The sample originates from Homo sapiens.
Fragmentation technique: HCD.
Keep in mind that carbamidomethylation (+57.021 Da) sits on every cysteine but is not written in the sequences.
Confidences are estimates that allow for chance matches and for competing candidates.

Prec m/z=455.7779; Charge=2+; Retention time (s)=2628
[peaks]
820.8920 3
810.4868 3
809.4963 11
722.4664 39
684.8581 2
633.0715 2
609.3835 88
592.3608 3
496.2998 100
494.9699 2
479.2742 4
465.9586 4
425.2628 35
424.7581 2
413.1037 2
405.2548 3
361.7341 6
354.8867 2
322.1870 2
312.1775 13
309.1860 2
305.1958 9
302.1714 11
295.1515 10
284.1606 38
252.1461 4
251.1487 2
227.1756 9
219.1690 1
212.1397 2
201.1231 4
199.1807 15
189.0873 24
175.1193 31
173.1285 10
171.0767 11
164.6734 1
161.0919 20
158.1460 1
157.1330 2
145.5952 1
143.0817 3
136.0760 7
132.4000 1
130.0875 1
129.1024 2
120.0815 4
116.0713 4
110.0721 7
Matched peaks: 175.12 y1, 312.18 y2, 425.26 y3, 496.30 y4, 609.38 y5, 305.20 y5^2+, 722.47 y6, 361.73 y6^2+, 809.50 y7, 405.25 y7^2+, 189.09 b2, 302.17 b3, 295.15 y2-NH3, 479.27 y4-NH3, 592.36 y5-NH3, 171.08 b2-H2O, 284.16 b3-H2O, 161.09 a2, 173.13 SL-CO internal, 199.18 LL-CO internal, 201.12 SL internal, 227.18 LL internal, 251.15 IH internal, 322.19 AIH internal, 110.07 imm(H)
Peptide candidates:
  TSLLAIHR - 0.99
PTMs: none
Monoisotopic mass: 909.5396 Da
Error: +1.8 ppm
Share of listed intensity explained: 89%
Bonds covered: 7 of 7
Organism: Homo sapiens